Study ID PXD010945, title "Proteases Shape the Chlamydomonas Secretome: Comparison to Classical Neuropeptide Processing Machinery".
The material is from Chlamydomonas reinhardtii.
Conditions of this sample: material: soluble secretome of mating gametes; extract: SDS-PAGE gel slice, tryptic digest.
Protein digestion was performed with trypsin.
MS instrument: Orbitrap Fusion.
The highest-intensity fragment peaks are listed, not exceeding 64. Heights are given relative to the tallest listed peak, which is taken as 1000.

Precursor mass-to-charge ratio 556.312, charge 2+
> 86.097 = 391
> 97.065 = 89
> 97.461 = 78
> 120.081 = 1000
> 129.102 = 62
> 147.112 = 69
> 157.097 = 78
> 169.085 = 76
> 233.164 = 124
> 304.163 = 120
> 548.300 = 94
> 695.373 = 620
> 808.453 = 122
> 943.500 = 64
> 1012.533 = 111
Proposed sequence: VGFIFSQSVK [high, 99%]
Modified residues: none
Share of listed intensity explained: 86%
Bonds covered: 6 of 9
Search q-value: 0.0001
From protein: Ammonium transporter (CHLRE_06g293051v5, A0A2K3DQF8)
Residues whose order the peaks leave open: S6-V9
Fragment assignments: 120.081 is immonium F; 695.373 is y6+; 86.097 is immonium L/I; 808.453 is y7+; 304.163 is b3+; 1012.533 is y9+; 548.300 is y5+; 157.097 is b2+; 147.112 is y1+; 129.102 is a2+